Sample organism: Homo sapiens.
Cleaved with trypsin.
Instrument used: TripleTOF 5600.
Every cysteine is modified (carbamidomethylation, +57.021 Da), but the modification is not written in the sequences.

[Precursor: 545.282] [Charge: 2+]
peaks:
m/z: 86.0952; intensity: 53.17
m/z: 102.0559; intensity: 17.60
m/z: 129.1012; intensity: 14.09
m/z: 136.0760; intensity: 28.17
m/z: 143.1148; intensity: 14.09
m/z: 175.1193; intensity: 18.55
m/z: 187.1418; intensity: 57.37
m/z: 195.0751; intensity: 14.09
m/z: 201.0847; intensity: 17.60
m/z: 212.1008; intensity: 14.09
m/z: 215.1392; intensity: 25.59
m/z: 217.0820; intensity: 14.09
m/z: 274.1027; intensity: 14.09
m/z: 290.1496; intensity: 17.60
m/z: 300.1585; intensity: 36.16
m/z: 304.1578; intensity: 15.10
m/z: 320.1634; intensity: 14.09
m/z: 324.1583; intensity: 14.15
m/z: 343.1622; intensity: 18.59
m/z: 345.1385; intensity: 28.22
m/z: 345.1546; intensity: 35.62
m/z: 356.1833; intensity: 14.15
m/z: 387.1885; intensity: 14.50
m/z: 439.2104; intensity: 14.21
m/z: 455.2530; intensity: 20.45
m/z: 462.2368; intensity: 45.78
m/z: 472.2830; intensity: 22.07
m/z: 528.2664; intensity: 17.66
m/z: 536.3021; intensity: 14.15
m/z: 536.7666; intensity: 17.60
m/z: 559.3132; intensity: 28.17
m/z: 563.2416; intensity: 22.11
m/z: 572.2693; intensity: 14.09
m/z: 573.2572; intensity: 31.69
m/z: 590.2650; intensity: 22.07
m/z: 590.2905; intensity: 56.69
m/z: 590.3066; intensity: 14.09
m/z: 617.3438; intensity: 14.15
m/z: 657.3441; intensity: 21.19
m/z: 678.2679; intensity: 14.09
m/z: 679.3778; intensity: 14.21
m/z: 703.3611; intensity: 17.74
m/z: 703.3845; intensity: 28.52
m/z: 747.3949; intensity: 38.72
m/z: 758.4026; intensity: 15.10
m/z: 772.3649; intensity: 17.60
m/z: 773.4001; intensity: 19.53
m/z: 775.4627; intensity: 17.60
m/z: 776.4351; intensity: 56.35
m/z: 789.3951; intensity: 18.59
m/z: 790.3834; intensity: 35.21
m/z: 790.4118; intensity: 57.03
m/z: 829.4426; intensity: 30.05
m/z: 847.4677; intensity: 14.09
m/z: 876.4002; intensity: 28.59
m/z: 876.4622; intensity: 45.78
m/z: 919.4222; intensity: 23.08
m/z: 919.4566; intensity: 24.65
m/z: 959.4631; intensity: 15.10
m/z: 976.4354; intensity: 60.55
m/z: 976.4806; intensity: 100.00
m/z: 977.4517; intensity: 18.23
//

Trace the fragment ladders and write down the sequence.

A precursor at m/z 545.282 with charge 2+ means a neutral mass of 1088.549 Da.

y ladder, read from the C-terminal end, beginning with water plus a proton (19.018):
y1 175.1193: +156.1015 = R
y2 304.1578: +129.0385 = E
y4 462.2368: +158.0790 = a mass that would fit A + S, or G + T
y5 590.2905: +128.0537 = Q
y6 703.3845: +113.0940 = L/I
y7 790.4118: +87.0273 = S
y8 919.4566: +129.0448 = E
y9 976.4806: +57.0240 = G
End of the y ladder to MH+: 113.08 = L/I

b ladder, read from the N-terminal end, beginning with a proton (1.007):
b ion 300.1585: +299.1512 = a mass that would fit L/I + W
b ion 387.1885: +87.0300 = S

The steps fix LGESLQ(158.0790 Da)ER, where a mass stands for residues that they leave open. Read L as L or I.

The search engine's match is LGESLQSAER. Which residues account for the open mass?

- SA: calculated 158.069, observed 158.0790
Calculated mass 1088.546 Da; observed 1088.549 Da.

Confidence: 99%
Ion assignments: 976.4806 [y9] | 790.4118 [y7] | 590.2905 [y5] | 86.0952 [imm. L/I] | 462.2368 [y4] | 300.1585 [b3] | 573.2572 [y5-NH3] | 703.3845 [y6] | 919.4566 [y8] | 773.4001 [y7-NH3] | 175.1193 [y1] | 102.0559 [imm. E] | 536.7666 [prec-NH3 2+] | 304.1578 [y2] | 959.4631 [y9-NH3] | 387.1885 [b4] | 572.2693 [y5-H2O]